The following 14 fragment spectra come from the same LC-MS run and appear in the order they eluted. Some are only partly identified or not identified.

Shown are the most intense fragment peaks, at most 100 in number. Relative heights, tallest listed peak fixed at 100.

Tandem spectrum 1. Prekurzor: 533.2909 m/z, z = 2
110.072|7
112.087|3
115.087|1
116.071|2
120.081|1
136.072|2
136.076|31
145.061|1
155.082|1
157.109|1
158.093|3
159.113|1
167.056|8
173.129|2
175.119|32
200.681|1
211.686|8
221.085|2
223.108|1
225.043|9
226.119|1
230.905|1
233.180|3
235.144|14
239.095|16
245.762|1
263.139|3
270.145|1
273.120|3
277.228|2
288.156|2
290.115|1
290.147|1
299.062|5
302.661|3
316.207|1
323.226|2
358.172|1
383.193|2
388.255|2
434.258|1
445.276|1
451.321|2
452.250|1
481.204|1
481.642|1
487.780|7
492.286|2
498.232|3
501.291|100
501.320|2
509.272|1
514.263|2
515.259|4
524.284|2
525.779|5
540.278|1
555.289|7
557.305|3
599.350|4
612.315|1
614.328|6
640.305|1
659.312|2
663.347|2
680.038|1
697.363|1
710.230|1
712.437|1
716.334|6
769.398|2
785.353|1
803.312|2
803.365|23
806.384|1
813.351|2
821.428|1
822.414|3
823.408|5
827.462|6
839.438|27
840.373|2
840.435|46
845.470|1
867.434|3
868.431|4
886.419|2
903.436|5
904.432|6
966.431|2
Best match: (+304.21)-M(+15.99)GPGIDR (likely, 70%)
Peak assignments: immonium R-NH3 = 112.087, y1-H2O = 157.109, y1-NH3 = 158.093, y1 = 175.119, y2-NH3 = 273.120, y2 = 290.147, b2-CH4SO = 445.276, b1 = 452.250, precursor-CH4SO++ = 501.291, b2 = 509.272, precursor-H2O++ = 524.284, y5-NH3 = 540.278, y5 = 557.305, b4-CH4SO = 599.350, y6 = 614.328, b4 = 663.347, b5-CH4SO = 712.437, b6-CH4SO = 827.462

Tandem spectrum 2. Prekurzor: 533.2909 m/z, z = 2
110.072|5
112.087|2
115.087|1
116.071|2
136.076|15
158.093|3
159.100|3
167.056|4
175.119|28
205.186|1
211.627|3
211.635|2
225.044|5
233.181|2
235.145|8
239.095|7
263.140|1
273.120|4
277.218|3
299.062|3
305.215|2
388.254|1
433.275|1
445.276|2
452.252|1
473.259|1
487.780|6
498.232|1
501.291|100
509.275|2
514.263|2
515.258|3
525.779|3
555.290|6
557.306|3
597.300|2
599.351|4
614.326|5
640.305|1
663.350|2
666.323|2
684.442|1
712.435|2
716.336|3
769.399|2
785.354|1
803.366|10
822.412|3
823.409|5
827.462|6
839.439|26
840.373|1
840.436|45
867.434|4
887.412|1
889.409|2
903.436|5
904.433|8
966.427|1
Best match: (+304.21)-M(+15.99)GPGIDR (toss-up, 60%)
Peak assignments: immonium R-NH3 = 112.087, y1-NH3 = 158.093, y1 = 175.119, y2-NH3 = 273.120, intact tag = 305.215, b2-CH4SO = 445.276, b1 = 452.252, precursor-CH4SO++ = 501.291, b2 = 509.275, y5 = 557.306, y6-NH3 = 597.300, b4-CH4SO = 599.351, y6 = 614.326, b4 = 663.350, b5-CH4SO = 712.435, b6-CH4SO = 827.462

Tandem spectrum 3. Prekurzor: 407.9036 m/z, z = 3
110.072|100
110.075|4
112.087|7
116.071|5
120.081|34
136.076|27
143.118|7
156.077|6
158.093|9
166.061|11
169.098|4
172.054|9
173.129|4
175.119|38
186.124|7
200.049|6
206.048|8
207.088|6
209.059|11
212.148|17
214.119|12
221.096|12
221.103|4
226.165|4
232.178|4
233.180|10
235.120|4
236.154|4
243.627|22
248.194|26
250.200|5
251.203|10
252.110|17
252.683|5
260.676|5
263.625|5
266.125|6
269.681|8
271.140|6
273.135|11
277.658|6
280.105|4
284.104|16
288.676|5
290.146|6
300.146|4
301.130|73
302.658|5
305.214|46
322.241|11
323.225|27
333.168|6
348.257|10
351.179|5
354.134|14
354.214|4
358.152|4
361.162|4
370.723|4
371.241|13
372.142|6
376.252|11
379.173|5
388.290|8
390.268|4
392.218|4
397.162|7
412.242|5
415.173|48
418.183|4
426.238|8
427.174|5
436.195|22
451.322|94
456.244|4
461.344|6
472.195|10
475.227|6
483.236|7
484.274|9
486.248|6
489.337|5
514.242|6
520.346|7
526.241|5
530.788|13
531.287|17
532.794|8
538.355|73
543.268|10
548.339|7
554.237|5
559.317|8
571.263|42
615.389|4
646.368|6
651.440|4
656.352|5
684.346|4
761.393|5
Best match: unidentified

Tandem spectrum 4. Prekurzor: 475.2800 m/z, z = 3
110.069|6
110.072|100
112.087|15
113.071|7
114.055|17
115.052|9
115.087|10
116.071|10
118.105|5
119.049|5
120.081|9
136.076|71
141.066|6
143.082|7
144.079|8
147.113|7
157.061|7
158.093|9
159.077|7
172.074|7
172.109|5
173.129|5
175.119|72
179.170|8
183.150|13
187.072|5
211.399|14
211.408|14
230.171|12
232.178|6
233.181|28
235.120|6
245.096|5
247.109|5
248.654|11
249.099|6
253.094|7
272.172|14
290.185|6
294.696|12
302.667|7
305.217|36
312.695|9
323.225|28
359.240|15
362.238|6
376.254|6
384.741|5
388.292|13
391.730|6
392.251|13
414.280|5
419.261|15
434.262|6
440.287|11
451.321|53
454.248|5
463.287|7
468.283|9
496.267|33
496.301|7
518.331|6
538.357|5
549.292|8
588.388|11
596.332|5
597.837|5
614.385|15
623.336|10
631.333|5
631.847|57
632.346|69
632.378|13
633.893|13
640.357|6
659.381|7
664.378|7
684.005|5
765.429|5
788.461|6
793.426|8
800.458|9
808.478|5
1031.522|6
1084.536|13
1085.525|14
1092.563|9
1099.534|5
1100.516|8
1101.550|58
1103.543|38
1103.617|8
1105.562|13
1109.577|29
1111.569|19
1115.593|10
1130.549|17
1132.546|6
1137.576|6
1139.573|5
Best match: no peptide assigned

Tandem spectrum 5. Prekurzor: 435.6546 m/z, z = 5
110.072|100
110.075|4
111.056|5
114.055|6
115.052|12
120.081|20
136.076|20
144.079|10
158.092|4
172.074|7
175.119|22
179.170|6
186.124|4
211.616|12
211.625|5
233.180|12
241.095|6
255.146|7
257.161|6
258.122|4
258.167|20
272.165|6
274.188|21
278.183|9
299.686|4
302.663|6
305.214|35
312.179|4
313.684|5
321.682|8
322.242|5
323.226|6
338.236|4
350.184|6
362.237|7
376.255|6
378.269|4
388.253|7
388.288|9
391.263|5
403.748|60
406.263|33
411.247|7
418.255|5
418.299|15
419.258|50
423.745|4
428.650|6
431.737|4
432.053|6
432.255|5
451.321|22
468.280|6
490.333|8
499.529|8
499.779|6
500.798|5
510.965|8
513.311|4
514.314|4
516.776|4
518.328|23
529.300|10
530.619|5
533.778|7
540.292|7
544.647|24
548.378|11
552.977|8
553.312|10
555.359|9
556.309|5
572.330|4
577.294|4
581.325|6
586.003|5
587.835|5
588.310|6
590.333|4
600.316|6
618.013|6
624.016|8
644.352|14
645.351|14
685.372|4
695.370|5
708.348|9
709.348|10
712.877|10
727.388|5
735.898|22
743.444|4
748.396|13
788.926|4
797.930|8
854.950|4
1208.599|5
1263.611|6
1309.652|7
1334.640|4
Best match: unassigned

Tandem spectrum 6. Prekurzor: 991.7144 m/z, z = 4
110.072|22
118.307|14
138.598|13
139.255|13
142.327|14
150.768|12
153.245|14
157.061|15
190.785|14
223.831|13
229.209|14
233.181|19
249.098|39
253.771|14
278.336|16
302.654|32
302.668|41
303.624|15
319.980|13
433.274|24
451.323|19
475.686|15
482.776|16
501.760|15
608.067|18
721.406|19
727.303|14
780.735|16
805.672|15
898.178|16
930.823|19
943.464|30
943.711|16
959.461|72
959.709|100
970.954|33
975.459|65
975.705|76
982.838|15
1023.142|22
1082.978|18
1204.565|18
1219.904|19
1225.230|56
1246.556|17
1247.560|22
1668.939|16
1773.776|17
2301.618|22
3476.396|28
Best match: no confident match

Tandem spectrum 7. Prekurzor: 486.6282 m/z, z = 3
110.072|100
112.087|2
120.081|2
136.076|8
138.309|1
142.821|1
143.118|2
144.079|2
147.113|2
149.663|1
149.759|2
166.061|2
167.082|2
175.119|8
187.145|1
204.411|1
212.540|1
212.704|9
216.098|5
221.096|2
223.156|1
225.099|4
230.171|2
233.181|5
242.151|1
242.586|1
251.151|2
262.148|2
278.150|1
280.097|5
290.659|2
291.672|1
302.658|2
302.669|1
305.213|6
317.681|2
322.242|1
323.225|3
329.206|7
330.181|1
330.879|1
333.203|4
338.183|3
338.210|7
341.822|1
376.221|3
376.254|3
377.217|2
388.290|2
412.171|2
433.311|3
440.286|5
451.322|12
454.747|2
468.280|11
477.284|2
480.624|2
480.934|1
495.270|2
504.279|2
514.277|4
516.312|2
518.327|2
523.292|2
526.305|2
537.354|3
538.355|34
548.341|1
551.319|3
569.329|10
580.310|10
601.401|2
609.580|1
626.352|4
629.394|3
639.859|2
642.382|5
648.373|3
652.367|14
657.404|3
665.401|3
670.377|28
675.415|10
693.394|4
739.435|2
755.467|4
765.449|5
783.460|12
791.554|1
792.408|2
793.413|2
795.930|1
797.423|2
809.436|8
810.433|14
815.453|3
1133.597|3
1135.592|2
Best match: (+304.21)-YTTLHSK(+304.21) (very likely, 85%)
Peak assignments: immonium H = 110.072, immonium Y = 136.076, int(LH-CO) = 223.156, int(HS) = 225.099, int(LH) = 251.151, intact tag = 305.213, y3-H2O++ = 329.206, int(LHS) = 338.183, y3++ = 338.210, y1-H2O = 433.311, a1 = 440.286, y1 = 451.322, b1 = 468.280, precursor-H2O+++ = 480.624, b6-H2O++ = 495.270, b6++ = 504.279, y2 = 538.355, b2-H2O = 551.319, b2 = 569.329, a3 = 642.382, b3-H2O = 652.367, y3-H2O = 657.404, b3 = 670.377, y3 = 675.415, a4 = 755.467, b4-H2O = 765.449, b4 = 783.460

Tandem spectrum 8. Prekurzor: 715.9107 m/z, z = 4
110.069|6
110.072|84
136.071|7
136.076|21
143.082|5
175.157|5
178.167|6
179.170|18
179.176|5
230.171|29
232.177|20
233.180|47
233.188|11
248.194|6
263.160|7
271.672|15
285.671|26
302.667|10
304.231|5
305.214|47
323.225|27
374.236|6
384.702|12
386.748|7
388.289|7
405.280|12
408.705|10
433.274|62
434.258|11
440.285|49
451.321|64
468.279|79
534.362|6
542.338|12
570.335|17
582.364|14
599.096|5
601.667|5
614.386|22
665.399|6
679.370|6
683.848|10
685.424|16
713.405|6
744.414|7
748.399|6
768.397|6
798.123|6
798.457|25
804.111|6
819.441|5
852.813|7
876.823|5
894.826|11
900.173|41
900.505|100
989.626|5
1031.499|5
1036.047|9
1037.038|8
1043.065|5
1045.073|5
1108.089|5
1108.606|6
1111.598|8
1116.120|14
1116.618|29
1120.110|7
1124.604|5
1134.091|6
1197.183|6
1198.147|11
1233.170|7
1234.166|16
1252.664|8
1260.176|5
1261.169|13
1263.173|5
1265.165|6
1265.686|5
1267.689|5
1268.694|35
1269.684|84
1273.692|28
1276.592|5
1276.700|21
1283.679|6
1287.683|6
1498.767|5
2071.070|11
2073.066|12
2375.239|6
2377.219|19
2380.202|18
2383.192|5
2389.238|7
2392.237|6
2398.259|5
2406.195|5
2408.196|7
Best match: no peptide assigned

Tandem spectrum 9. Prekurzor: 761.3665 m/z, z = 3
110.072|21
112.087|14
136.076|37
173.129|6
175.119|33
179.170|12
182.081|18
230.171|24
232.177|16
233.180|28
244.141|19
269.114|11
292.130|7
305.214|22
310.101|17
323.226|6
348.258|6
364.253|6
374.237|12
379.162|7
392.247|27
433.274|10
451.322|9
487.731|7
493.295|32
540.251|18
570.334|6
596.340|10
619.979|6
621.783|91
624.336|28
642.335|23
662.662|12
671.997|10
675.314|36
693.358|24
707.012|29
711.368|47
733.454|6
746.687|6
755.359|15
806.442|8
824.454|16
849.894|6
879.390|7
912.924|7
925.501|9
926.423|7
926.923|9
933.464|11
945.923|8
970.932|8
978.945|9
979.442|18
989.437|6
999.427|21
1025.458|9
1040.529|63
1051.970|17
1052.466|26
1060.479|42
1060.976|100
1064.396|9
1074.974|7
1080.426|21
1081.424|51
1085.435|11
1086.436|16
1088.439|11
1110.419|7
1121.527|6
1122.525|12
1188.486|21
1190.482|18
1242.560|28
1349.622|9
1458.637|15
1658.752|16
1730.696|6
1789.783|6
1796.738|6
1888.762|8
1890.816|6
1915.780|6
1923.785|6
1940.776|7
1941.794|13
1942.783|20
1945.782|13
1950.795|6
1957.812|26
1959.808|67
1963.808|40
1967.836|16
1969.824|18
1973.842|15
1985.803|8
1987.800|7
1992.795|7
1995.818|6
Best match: unassigned

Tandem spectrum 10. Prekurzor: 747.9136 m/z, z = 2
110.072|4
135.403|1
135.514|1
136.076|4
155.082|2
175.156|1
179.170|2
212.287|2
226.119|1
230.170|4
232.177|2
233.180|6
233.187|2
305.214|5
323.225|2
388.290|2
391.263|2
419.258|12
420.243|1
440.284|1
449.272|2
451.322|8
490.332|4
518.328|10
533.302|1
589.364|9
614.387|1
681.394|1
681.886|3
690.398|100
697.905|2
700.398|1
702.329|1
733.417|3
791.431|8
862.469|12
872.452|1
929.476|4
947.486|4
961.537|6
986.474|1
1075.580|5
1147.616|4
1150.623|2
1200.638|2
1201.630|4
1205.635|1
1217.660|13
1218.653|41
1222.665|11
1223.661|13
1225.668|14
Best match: unidentified

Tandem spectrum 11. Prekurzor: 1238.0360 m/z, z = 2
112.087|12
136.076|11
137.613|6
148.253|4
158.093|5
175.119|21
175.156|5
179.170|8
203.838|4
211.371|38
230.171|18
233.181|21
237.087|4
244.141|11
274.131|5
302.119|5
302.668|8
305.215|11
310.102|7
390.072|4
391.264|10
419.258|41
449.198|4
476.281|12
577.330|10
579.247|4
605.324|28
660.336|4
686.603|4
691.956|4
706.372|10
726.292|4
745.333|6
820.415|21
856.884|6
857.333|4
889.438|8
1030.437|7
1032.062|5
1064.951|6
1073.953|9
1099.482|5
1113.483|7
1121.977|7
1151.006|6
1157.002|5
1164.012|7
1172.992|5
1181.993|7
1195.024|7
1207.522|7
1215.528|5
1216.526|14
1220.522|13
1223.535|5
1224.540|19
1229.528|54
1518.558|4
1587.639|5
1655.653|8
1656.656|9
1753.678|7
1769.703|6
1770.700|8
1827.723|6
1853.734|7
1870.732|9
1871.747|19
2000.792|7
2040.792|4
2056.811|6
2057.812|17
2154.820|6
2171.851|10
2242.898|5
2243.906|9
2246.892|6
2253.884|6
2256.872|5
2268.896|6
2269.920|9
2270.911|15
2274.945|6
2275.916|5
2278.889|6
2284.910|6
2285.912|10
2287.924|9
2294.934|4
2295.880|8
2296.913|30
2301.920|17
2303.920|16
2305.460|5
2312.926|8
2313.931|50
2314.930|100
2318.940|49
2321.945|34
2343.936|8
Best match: no confident match

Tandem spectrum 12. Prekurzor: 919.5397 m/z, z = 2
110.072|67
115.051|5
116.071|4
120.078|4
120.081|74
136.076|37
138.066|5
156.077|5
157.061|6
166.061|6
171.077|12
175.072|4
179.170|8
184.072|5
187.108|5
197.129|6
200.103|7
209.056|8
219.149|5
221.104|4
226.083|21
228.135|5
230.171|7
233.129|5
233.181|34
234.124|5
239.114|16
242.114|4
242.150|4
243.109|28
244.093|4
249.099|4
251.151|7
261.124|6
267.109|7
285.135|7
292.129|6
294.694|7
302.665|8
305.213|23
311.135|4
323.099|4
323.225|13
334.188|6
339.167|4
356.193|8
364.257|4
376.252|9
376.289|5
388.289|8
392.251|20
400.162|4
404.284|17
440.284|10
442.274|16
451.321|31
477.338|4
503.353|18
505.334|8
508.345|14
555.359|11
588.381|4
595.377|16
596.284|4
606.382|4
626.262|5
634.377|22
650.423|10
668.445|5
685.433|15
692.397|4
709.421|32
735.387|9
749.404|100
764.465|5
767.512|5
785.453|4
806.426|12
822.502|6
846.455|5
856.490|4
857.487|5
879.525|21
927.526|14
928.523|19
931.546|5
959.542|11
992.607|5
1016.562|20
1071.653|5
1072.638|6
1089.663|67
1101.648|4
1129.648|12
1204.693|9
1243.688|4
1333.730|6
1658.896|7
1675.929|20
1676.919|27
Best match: (+304.21)-SLEDPLGINSGK(+304.21) (very likely, 90%)
Peak assignments: intact tag = 305.213, a1 = 364.257, b1 = 392.251, y1 = 451.321, a2 = 477.338, b2 = 505.334, y2 = 508.345, y3 = 595.377, a3 = 606.382, b3 = 634.377, y4-NH3 = 692.397, y4 = 709.421, b4 = 749.404, y5 = 822.502, b5 = 846.455, y6 = 879.525, a6 = 931.546, b6 = 959.542, y7 = 992.607, b7 = 1016.562, y8-H2O = 1071.653, y8-NH3 = 1072.638, y8 = 1089.663, a8 = 1101.648, b8 = 1129.648, y9 = 1204.693, b9 = 1243.688, y10 = 1333.730

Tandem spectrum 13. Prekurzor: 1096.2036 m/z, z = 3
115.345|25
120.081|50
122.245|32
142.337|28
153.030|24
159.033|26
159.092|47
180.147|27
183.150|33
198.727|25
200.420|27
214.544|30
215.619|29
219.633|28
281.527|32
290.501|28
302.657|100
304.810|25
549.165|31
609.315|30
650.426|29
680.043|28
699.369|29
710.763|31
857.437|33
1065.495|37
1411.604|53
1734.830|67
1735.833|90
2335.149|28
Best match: unknown

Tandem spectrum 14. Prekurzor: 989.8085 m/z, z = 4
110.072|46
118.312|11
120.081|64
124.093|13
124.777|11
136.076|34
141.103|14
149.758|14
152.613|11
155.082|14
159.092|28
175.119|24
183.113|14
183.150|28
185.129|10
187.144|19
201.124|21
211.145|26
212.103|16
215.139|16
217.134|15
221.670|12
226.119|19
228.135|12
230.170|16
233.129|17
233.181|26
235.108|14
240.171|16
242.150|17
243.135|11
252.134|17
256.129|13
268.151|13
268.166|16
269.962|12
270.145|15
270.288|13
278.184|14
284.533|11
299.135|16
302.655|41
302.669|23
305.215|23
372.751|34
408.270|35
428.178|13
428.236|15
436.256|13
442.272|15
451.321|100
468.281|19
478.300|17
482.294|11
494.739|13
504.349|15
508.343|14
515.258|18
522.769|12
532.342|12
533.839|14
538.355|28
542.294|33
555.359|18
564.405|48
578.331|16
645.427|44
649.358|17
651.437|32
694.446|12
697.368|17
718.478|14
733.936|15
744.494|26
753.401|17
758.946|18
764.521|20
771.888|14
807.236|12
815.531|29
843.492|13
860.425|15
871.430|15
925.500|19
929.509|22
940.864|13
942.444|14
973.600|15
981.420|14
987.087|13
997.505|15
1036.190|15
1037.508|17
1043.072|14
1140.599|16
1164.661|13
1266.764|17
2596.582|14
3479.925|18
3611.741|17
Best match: unidentified

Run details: organism=Mus musculus. Conditions of this sample: material: whole brain. Proteins were proteolysed with trypsin. How were the spectra acquired? On Q Exactive HF-X, using HCD.